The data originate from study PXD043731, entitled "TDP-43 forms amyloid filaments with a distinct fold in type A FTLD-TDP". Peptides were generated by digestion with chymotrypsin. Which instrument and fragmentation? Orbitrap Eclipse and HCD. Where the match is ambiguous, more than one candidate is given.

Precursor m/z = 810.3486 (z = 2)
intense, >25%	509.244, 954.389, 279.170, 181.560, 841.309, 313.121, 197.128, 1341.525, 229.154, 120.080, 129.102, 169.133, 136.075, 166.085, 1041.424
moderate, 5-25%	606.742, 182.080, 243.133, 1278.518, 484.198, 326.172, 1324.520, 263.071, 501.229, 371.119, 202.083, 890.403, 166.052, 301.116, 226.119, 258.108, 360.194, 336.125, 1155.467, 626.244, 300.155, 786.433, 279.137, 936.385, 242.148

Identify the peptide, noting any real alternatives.
DM(ox)DKDGYISNGELF
How sure: high, 99%

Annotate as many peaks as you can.
immonium F (120.080) | immonium Y (136.075) | y1 (166.085) | b2 (263.071) | y2 (279.170) | GEL internal (300.155) | NGE internal (301.116) | b11^2 (606.742) | b7 (841.309) | b8-18 (936.385) | b8 (954.389) | b9 (1041.424) | b10 (1155.467) | b12-17 (1324.520) | b12 (1341.525)

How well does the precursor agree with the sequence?
Calculated m/z: 810.3483; error: +0.3 ppm.

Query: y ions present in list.
y1 and y2.

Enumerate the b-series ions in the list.
b2, b7, b8, b9, b10, b11 and b12.

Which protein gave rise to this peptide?
Calcineurin subunit B type 1 (PPP3R1, P63098), residues 100 to 113 (not unique: other genes encoding it, 1).